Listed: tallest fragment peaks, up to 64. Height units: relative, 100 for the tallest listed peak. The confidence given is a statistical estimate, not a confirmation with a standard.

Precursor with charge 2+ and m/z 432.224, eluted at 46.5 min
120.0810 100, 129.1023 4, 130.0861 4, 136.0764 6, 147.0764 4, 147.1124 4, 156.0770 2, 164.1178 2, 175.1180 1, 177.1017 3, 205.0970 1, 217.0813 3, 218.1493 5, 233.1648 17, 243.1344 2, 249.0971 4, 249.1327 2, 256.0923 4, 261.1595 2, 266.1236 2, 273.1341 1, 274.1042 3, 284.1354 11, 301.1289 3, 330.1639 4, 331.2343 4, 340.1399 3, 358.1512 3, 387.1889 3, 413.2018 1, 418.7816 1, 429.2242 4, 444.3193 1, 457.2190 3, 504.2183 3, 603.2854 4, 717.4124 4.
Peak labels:
ion	m/z
y(1)	147.0764
y(2)	284.1354
y(4)	504.2183
y(5)	603.2854
b(2)	261.1595
y(2)-18	266.1236
a(2)	233.1648
int(YH-28)	273.1341
int(YH)	301.1289
int(GYH)	358.1512
int(VGYH)	457.2190
immonium F	120.0810
immonium Y	136.0764
Best match: FIVGYHQ (confidence 0.80)

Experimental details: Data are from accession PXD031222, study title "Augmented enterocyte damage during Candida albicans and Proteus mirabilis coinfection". Species in the dataset: Candida albicans and Proteus mirabilis HI4320. Sample details: strain: HI4320; medium: KBM cell culture medium; treatment: none (unconditioned medium); time: 5 h. Protease: trypsin. Analysis was carried out on Q Exactive HF.